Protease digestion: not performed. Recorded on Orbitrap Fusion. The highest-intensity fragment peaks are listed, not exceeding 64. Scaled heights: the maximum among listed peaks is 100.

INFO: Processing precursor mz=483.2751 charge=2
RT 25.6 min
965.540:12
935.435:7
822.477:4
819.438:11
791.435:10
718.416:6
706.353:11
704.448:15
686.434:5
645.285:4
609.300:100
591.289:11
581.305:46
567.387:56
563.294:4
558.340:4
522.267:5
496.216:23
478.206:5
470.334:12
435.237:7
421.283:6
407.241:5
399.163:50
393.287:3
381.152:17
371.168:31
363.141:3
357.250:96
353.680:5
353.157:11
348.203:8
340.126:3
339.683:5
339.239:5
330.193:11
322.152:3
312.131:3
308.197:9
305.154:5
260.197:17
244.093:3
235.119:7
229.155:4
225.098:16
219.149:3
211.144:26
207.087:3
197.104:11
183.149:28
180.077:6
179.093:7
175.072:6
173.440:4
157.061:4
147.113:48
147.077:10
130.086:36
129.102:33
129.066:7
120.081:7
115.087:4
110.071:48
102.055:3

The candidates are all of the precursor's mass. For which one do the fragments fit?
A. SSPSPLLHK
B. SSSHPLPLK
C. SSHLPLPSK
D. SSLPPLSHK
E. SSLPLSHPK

Option B, SSSHPLPLK.

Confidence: 99%
Identified fragments: {"imm H": 110.071, "y1-18": 129.102, "y1-17": 130.086, "a2": 147.077, "y1": 147.113, "b2-18": 157.061, "b2": 175.072, "internal PL-28": 183.149, "internal SH-28": 197.104, "internal SH-18": 207.087, "internal PL": 211.144, "internal SH": 225.098, "internal HP": 235.119, "b3-18": 244.093, "y2": 260.197, "b6(2+)": 305.154, "internal PLP": 308.197, "internal SSH": 312.131, "internal SHP": 322.152, "y3-18": 339.239, "internal HPL": 348.203, "b7(2+)": 353.680, "y3": 357.250, "a4": 371.168, "b4-18": 381.152, "b4": 399.163, "internal PLPL": 421.283, "internal SHPL": 435.237, "y4": 470.334, "b5-18": 478.206, "b5": 496.216, "y5": 567.387, "a6": 581.305, "b6-18": 591.289, "b6": 609.300, "y6": 704.448, "b7": 706.353, "b8": 819.438, "precursor": 965.540}